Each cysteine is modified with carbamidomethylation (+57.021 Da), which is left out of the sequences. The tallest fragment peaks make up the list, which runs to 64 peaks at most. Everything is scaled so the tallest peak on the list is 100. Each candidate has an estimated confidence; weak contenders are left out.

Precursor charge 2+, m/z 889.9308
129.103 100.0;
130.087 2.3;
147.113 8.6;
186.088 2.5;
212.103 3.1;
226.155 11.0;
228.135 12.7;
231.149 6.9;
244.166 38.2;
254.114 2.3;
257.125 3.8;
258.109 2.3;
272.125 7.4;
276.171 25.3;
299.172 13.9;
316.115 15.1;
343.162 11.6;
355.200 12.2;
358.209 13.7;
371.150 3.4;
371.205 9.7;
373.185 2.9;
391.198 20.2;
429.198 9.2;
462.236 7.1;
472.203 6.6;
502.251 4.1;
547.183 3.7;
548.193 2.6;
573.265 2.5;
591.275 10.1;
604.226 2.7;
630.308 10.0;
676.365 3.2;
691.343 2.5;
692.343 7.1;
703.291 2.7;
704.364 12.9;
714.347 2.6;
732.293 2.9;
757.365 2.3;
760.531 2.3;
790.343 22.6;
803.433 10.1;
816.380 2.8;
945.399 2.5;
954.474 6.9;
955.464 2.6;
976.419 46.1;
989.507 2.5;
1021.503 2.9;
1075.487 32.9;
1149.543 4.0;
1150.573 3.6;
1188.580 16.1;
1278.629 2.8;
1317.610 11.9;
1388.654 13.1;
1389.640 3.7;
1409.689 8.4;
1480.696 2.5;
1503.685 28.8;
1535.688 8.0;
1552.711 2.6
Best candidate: FKDAEIVWCQEEPK
Probability correct: 0.90
PTMs: only the fixed ones
Chemical formula: C80H119N19O25S
Theoretical neutral mass: 1777.8345 Da
Mass error: +7.0 ppm
Explained intensity: 75%
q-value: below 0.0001
Measured neutral mass: 1777.847 Da
Residues whose order the peaks leave open: none
Peak assignments:
129.103,y1-H2O
130.087,y1-NH3
147.113,y1
226.155,y2-H2O
244.166,y2
258.109,int. QE
276.171,b2
316.115,int. DAE
355.200,y3-H2O
373.185,b3-H2O
391.198,b3
429.198,int. DAEI
462.236,b4
502.251,y4
547.183,int. CQEE
573.265,b5-H2O
591.275,b5
630.308,y5
676.365,a6
704.364,b6
790.343,y6
803.433,b7
816.380,y13^2+
976.419,y7
989.507,b8
1075.487,y8
1149.543,b9
1188.580,y9
1317.610,y10
1388.654,y11
1503.685,y12
1535.688,b12
Likely also present: LNAAMQQSEIGFEPNK, 2+, precursor 888.93. Ions: b2 228.135, b3 299.172, y3 358.209, y6 691.343, b7 757.365

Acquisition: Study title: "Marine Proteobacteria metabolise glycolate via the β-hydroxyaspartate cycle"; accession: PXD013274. Source species: Paracoccus denitrificans PD1222. Experimental condition: strain: PD1222; material: cells; time: mid-exponential phase; extract: SDS lysate, tryptic peptides (SP3). Digestion protease: trypsin. Measurements were performed with Q Exactive as the instrument.